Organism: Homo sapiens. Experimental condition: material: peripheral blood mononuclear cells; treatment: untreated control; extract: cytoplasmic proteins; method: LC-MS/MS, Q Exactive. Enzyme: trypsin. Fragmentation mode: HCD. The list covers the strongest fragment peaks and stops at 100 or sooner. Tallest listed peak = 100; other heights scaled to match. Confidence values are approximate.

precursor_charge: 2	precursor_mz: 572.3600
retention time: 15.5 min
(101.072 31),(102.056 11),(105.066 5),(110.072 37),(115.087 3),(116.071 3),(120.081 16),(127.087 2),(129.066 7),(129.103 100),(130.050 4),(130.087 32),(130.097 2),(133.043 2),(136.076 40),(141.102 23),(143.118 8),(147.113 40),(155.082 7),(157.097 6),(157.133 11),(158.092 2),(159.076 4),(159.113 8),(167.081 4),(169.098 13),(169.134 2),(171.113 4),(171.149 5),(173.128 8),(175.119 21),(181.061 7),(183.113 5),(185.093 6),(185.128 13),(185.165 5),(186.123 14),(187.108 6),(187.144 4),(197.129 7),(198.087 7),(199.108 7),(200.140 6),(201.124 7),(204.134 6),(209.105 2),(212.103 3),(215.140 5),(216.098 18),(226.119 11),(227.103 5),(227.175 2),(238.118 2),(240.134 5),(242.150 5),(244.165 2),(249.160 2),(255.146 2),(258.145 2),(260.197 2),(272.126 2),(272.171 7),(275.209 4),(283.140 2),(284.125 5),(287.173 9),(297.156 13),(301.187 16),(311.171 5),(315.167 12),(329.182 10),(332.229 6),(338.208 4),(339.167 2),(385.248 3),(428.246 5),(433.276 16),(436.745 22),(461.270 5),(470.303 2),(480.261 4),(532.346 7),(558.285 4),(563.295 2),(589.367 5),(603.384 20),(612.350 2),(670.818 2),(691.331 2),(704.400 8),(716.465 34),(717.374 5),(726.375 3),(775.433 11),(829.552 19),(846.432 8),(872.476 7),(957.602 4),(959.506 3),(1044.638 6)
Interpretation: VSQLLAVTGKK
Est. probability: 0.99
Chemical formula: C51H94N14O15
Precursor error: +2.7 ppm
Explained intensity: 43%
Bonds covered: 10 of 10
Protein's organism: Homo sapiens
Neutral mass: 1142.705 Da
Order taken from the database: none
Matched peaks: y1 147.113 | y2 275.209 | y3 332.229 | y4 433.276 | y5 532.346 | y6 603.384 | y7 716.465 | y8 829.552 | y9 957.602 | y10 1044.638 | b2 187.108 | b3 315.167 | b4 428.246 | y1-H2O 129.103 | y1-NH3 130.087 | y9-H2O(2+) 470.303 | b2-H2O 169.098 | b3-H2O 297.156 | a2 159.113 | a3 287.173 | VTG-H2O internal 240.134 | VTG internal 258.145 | SQL-H2O internal 311.171 | SQL internal 329.182 | imm(Q) 101.072